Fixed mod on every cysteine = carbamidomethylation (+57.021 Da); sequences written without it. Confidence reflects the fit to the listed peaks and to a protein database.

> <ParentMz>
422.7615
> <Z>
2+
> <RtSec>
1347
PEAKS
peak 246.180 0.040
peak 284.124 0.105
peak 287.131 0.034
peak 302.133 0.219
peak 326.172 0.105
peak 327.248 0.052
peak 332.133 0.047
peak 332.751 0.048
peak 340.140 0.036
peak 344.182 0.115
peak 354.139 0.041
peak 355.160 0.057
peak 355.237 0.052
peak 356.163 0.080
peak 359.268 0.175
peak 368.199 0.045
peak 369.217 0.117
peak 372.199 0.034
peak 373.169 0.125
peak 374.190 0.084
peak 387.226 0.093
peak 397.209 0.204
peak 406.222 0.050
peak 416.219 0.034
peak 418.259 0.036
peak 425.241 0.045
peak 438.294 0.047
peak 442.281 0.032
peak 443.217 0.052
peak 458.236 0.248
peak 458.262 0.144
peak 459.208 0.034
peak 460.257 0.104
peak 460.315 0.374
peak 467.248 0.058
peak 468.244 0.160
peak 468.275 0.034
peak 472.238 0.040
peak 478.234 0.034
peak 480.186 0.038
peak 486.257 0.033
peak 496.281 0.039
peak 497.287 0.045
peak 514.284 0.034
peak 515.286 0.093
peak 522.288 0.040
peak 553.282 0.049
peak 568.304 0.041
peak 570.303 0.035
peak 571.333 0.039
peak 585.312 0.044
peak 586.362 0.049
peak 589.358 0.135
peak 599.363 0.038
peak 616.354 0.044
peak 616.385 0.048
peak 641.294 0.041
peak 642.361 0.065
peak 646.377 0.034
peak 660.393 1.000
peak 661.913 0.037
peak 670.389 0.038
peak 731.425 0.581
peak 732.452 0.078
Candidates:
- LAAETLVK (confident)
Chemical formula: C38H69N9O12
Share of listed intensity explained: 52%
Backbone bonds with an ion: 6 of 7
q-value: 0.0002
Protein: Hydroxyacid aldolase, hypothetical (BruAb1_0857, Q57DR1)
Location: 244-251
Protein's organism: Brucella abortus
Precursor neutral mass: 843.508 Da
Assigned peaks: 246.180 -> y2; 359.268 -> y3; 460.315 -> y4; 589.358 -> y5; 660.393 -> y6; 731.425 -> y7; 486.257 -> b5; 468.244 -> b5-H2O; 458.262 -> a5; 284.124 -> internal AET-H2O; 302.133 -> internal AET; 326.172 -> internal ETL-H2O; 344.182 -> internal ETL

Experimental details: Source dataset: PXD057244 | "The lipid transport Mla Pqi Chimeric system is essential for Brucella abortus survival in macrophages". The sample comes from Brucella abortus. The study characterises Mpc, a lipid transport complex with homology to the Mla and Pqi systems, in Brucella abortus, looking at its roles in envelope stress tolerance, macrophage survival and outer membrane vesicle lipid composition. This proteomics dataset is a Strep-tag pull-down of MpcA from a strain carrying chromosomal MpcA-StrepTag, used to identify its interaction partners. Enzyme: trypsin. Acquired on timsTOF Pro.